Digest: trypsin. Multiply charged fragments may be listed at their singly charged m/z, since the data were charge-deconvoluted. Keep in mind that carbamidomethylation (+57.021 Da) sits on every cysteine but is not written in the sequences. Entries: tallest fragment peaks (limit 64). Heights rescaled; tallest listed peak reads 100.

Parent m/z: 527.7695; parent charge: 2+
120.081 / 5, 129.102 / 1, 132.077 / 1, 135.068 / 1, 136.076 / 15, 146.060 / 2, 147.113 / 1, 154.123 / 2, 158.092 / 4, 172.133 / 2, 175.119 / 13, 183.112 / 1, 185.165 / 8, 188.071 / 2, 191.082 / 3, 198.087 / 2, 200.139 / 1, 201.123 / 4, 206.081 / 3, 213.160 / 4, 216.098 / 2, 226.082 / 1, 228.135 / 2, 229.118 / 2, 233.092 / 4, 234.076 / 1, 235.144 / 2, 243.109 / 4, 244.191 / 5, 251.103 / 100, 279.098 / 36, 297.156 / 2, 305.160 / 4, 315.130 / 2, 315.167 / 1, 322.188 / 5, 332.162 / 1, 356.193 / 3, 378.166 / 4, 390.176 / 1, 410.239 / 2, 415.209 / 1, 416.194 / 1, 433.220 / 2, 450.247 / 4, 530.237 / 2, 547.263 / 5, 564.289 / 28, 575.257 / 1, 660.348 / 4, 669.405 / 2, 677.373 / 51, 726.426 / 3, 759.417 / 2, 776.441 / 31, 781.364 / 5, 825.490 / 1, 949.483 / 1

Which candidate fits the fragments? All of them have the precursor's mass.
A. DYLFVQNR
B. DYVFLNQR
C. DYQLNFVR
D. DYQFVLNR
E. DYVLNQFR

Answer: E
Matched b and y ions by option: 3 for A, 5 for B, 4 for C, 3 for D and 8 for E.

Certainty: 99%
Assigned peaks: 175.119 (y1); 322.188 (y2); 450.247 (y3); 564.289 (y4); 677.373 (y5); 776.441 (y6); 279.098 (b2); 378.166 (b3); 158.092 (y1-17); 305.160 (y2-17); 433.220 (y3-17); 547.263 (y4-17); 660.348 (y5-17); 759.417 (y6-17); 251.103 (a2); 185.165 (int VL-28); 200.139 (int LN-28); 213.160 (int VL); 228.135 (int LN); 243.109 (int NQ); 356.193 (int LNQ); 390.176 (int NQF); 120.081 (immonium F); 136.076 (immonium Y)